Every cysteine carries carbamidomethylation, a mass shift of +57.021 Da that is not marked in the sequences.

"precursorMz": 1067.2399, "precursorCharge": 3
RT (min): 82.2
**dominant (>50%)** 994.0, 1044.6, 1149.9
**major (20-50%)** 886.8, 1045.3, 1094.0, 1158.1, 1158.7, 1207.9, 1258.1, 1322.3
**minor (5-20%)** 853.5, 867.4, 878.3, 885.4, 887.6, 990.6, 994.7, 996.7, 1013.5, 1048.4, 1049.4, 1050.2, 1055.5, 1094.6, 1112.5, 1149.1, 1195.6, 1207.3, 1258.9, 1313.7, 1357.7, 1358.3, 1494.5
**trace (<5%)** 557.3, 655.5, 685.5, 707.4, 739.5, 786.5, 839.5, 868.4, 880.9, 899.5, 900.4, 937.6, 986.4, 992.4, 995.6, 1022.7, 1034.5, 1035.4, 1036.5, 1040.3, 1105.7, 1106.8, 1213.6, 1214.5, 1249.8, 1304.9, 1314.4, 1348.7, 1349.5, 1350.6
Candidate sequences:
1) IVSGEAQTVQVTPENLQDFVGK[Label:13C(6)]PVFTVER[Label:13C(6)] (prob. 90%)
Molecular formula: C130[13C]12H227N37O46
Theoretical neutral mass: 3198.6964 Da
Share of listed intensity explained: 56%
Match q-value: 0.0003
Species: Mus musculus
Observed mass: 3198.698 Da
Order not shown by the fragments: I1-V2, S3-E5, P13-E14, N15-V20, G21-K22, P23-R29
Fragment ions:
y7 853.5
y9 1044.6
y15^2+ 880.9
y17^2+ 994.0
y19^2+ 1094.0
y20^2+ 1158.1
y21^2+ 1207.9
y22^2+ 1258.1
y23^2+ 1322.3
y24^2+ 1357.7
y27^2+ 1494.5
y27^3+ 996.7
b6 557.3
b8 786.5
b9 885.4
b10 1013.5
b11 1112.5
b12 1213.6
y20-18^2+ 1149.1
b9-18 867.4
b12-18 1195.6
y23-17^2+ or y23-18^2+ 1313.7
b12 isotope 1214.5

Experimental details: Source species: Mus musculus. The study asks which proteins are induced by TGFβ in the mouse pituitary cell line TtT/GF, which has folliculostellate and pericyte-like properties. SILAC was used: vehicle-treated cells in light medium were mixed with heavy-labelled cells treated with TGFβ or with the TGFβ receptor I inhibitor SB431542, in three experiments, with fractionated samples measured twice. Enzymatic digestion was performed using trypsin. Instrument of acquisition: LTQ Orbitrap. Fragment m/z values are accurate only to about 0.5.